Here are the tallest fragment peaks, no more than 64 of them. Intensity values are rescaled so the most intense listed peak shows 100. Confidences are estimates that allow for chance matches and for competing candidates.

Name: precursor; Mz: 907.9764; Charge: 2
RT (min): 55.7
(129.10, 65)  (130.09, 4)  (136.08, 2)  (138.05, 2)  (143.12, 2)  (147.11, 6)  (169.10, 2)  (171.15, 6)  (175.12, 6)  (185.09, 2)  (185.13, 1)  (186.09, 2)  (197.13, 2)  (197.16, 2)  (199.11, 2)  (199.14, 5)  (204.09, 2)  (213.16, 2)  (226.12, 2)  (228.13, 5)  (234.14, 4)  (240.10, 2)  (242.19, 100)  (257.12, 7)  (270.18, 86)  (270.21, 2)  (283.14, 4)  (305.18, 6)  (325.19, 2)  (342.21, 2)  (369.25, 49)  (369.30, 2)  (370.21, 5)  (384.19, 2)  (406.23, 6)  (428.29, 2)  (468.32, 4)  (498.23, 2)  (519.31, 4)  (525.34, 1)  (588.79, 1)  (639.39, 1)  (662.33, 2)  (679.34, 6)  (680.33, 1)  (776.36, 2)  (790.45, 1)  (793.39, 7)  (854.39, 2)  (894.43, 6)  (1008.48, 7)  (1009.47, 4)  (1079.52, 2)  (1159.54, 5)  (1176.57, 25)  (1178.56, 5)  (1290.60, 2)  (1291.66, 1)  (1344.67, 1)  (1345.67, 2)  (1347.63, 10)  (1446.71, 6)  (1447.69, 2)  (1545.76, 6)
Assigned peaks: 129.10 -> a1; 130.09 -> y1-NH3; 147.11 -> y1; 169.10 -> internal-PA; 171.15 -> internal-VV-CO; 186.09 -> internal-AN; 199.14 -> internal-VV; 213.16 -> internal-IV; 234.14 -> y2; 242.19 -> a2; 270.18 -> b2; 283.14 -> internal-NPA; 305.18 -> y3; 369.25 -> b3; 370.21 -> internal-VVGN; 384.19 -> internal-PANT; 406.23 -> y4; 468.32 -> b4; 498.23 -> internal-PANTN; 519.31 -> y5; 525.34 -> b5; 588.79 -> y11(2+); 639.39 -> b6; 679.34 -> y6; 776.36 -> y7-NH3; 790.45 -> b8-NH3; 793.39 -> y7; 894.43 -> y8; 1008.48 -> y9; 1079.52 -> y10; 1159.54 -> y11-NH3; 1176.57 -> y11; 1290.60 -> y12; 1347.63 -> y13; 1446.71 -> y14; 1545.76 -> y15
Likeliest peptide: (cam)-VIVVGNPANTNC(cam)LTASK [moderate]
Observed mass: 1813.938 Da

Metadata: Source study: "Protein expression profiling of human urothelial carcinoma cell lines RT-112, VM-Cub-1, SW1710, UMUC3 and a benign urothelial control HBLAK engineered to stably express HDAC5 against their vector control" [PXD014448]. This sample is of Homo sapiens origin. Conditions of this sample: strain: UM-UC-3; material: cultured cells; genotype: HDAC5 overexpression (lentiviral); health: urothelial carcinoma; medium: DMEM GlutaMAX with 10% fetal calf serum. Protease used: trypsin. Instrument and fragmentation method: Q Exactive, HCD.